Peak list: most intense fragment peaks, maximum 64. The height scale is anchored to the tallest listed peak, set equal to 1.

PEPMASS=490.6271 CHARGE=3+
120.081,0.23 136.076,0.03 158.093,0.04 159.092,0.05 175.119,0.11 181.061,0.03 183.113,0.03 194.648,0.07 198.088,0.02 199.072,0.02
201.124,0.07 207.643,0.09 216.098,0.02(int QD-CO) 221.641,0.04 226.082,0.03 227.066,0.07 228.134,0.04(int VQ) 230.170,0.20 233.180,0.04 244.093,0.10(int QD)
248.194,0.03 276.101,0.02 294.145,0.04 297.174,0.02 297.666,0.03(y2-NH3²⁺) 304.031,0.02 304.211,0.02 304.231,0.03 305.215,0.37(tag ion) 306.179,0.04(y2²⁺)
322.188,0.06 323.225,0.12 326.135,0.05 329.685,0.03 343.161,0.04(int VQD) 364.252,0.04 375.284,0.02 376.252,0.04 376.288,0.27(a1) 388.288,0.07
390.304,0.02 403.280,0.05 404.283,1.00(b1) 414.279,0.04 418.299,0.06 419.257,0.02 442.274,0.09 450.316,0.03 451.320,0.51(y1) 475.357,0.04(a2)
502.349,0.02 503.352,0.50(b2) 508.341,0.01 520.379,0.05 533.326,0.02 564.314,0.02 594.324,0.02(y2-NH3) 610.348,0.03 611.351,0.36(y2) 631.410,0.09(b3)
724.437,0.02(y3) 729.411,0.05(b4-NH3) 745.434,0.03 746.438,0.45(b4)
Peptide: (+304.21)-VVQDLC(+57.02)K(+304.21)
Match confidence: 0.99
Modified residues: a TMTpro tag on the N-terminus, carbamidomethylation on C6 and a TMTpro tag on K7
Molecular formula: C52[13C]14H114N12[15N]4O18S
Calculated monoisotopic mass: 1468.8569 Da
Error: +1.8 ppm
Bonds covered: 6 of 6
Order not fixed by the main ion series: none

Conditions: Taxonomy: Rattus norvegicus. Conditions of this sample: strain: Wistar (RjHan:WI), male; material: liver; fraction: 1. Digest: trypsin. Instrument used: Q Exactive HF. Fragmentation used: HCD.